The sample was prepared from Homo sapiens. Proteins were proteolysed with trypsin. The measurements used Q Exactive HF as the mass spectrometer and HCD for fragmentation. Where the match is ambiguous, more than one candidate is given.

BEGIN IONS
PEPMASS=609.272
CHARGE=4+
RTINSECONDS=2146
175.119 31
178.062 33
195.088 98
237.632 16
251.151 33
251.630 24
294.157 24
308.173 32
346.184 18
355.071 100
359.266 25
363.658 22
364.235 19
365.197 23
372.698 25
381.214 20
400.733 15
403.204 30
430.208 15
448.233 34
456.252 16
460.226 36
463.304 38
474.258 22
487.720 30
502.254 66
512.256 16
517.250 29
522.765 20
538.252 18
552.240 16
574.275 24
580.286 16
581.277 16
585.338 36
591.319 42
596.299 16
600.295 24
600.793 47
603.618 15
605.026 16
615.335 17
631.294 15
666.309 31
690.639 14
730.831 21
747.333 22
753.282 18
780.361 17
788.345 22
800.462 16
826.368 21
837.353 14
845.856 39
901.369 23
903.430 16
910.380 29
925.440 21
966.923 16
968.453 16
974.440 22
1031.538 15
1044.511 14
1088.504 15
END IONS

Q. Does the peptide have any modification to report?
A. No reportable modification.

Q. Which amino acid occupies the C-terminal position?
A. K, that is, lysine.

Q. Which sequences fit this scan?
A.
  GHVAHLEDDEGDDDESKHSTLK (99%)

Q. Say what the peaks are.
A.
| m/z | ion |
|---|---|
| 195.09 | b2 |
| 502.25 | b5 |
| 845.86 | y15^2+ |
| 585.34 | y5 |
| 251.15 | HL internal |
| 308.17 | b6^2+ |
| 666.31 | y12^2+ |
| 487.72 | b9^2+ |
| 910.38 | y16^2+ |
| 372.70 | b7^2+ |
| 251.63 | b5^2+ |
| 294.16 | b3 |
| 365.20 | b4 |
| 901.37 | y16-18^2+ |
| 747.33 | y20^3+ |
| 974.44 | b9 |
| 474.26 | a5 |
| 788.35 | y14^2+ |
| 730.83 | y13^2+ |
| 522.77 | y9^2+ |
| 615.34 | b6 |
| 552.24 | b10^2+ |
| 966.92 | y17^2+ |
| 800.46 | y7 |
| 580.29 | y10^2+ |
| 456.25 | y8-18^2+ |
| 605.03 | precursor-17^4+ |
| 400.73 | y7^2+ |
| 430.21 | b8^2+ |
| 690.64 | y18^3+ |
| 837.35 | y15-17^2+ |

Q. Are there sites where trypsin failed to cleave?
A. The enzyme failed to cut after K17, giving a count of 1.